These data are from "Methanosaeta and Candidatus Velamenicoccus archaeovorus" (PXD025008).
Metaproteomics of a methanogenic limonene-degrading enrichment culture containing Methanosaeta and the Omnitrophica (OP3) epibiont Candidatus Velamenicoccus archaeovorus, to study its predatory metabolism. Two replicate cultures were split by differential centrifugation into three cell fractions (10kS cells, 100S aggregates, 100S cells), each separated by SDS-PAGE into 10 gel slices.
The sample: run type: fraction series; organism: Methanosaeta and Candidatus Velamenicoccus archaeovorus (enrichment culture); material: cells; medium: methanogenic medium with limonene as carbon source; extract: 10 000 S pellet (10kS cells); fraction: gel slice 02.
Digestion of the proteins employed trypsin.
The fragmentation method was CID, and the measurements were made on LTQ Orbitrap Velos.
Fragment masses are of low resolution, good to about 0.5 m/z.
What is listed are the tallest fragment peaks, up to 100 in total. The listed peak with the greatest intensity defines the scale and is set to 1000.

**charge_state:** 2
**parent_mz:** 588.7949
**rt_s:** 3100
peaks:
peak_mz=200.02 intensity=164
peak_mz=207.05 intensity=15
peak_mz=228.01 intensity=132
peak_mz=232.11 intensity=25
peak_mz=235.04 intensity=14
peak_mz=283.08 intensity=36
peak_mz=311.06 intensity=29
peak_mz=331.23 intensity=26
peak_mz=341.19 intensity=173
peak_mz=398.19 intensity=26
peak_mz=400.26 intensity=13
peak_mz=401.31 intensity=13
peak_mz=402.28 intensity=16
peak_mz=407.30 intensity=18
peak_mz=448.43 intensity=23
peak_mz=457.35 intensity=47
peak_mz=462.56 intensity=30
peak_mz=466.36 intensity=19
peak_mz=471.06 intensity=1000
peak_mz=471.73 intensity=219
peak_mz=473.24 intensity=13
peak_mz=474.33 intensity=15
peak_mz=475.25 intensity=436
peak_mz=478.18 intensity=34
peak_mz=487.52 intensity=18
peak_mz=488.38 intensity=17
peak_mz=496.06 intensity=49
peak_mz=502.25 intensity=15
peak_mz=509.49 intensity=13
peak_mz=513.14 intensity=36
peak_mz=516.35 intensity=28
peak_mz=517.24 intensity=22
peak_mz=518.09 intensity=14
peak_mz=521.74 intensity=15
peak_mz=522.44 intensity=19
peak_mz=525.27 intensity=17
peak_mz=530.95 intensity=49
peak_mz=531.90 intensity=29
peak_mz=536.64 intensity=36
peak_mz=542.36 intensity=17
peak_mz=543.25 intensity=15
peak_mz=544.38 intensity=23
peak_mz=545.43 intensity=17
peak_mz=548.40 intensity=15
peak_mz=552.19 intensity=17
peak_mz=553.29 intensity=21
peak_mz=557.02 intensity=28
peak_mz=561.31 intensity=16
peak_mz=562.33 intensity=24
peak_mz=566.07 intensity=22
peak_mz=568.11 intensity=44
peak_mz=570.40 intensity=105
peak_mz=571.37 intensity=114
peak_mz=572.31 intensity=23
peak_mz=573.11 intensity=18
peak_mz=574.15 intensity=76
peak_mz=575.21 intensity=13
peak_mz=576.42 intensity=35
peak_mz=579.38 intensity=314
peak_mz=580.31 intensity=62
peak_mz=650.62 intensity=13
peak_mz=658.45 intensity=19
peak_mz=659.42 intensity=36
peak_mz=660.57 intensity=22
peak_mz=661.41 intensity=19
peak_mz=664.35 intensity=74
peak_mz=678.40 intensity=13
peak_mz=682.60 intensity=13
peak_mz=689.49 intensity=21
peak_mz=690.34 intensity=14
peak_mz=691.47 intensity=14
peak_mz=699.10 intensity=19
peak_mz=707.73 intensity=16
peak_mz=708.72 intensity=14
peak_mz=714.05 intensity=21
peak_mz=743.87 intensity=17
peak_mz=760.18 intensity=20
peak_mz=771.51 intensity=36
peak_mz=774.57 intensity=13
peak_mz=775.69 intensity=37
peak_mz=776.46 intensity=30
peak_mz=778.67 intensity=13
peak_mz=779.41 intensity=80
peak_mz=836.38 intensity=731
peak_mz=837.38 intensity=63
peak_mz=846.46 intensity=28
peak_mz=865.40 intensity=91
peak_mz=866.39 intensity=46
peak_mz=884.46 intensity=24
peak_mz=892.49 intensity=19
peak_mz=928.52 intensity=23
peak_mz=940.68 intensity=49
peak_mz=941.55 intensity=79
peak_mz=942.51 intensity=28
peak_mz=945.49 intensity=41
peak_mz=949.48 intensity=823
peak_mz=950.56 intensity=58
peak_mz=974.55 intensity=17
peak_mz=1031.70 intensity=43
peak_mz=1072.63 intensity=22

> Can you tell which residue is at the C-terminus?
Residue: arginine (R).

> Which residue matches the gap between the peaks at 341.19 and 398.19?
The peaks are 57.00 apart, matching glycine (G) with residue mass 57.02.

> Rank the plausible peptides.
NIIGDWM[+15.9949]VGR 99%

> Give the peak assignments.
200.02 a_2; 228.01 b_2; 232.11 y_2; 331.23 y_3; 341.19 b_3; 398.19 b_4; 475.25 y_8^2; 478.18 y_4; 579.38 parent-H2O^2; 664.35 y_5; 779.41 y_6; 836.38 y_7; 837.38 y_7+i; 846.46 b_7; 928.52 b_8-NH3; 945.49 b_8; 949.48 y_8; 950.56 y_8+i

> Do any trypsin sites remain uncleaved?
Zero.

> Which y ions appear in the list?
y2, y3, y4, y5, y6, y7 and y8.

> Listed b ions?
b2, b3, b4, b7 and b8.